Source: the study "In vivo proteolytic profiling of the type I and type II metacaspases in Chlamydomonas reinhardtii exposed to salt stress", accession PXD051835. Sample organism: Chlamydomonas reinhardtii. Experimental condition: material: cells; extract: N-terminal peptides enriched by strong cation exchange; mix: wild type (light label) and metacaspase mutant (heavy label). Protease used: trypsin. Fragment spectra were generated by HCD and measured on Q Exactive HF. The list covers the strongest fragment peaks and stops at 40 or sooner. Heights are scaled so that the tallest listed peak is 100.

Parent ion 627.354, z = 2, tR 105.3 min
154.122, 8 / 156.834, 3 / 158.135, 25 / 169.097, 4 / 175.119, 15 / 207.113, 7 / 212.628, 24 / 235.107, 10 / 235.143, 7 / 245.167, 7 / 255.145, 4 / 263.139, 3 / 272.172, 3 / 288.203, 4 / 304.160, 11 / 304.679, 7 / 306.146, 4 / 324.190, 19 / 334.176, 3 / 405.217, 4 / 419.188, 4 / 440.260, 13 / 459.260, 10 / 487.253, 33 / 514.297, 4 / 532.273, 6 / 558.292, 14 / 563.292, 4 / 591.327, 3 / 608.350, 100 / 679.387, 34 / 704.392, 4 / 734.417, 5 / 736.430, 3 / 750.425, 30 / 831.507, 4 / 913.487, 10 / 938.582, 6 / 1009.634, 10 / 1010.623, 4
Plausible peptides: {"QIVYAAPAPAPR": "99%"}
Elemental formula: C58H92N16O15
Calculated monoisotopic mass: 1252.6928 Da
Intensity explained: 68%
Cleavages seen: 7 of 11
Source protein: Uncharacterized protein (CHLRE_07g344900v5, A0A2K3DKV6)
Position in protein: 180-191
Precursor neutral mass: 1252.693 Da
Specificity: one end was not made by the enzyme
Marked peaks: 169.097 (int(AP)); 175.119 (y1); 207.113 (int(YA-CO)); 235.107 (int(YA)); 235.143 (int(VY-CO)); 255.145 (y2-NH3); 263.139 (int(VY)); 272.172 (y2); 304.679 (y6++); 306.146 (int(YAA)); 324.190 (b3-NH3); 334.176 (int(VYA)); 440.260 (y4); 487.253 (b4-NH3); 558.292 (b5-NH3); 591.327 (y6-NH3); 608.350 (y6); 679.387 (y7); 750.425 (y8); 913.487 (y9)